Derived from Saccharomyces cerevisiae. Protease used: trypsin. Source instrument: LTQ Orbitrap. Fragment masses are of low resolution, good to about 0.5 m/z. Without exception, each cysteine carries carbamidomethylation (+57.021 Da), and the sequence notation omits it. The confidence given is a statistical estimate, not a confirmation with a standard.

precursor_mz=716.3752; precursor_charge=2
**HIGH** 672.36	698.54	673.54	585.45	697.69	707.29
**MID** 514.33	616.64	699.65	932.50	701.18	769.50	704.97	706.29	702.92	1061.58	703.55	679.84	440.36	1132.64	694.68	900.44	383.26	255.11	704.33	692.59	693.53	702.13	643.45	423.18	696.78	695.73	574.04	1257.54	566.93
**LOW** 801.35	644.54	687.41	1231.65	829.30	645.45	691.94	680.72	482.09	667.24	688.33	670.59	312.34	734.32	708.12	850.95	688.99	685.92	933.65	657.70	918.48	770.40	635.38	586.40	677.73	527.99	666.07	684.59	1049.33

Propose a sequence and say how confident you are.
1) TVVAEYAIAMAHR, probability 99%

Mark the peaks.
312.34 y2
383.26 y3
514.33 y4
585.45 y5
698.54 y6
769.50 y7
932.50 y8
1061.58 y9
1132.64 y10
566.93 y10++
1231.65 y11
616.64 y11++
666.07 y12++
734.32 b7
918.48 b9
635.38 a6
707.29 parent-H2O++
586.40 y5 13C
699.65 y6 13C
770.40 y7 13C
933.65 y8 13C

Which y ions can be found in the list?
y2, y3, y4, y5, y6, y7, y8, y9, y10, y11 and y12.

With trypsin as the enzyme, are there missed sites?
Count: 0.

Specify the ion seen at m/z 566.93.
The annotation at m/z 566.93 is y10++, which stands for the last 10 residues (AEYAIAMAHR), charge 2+.

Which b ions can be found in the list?
b7 and b9.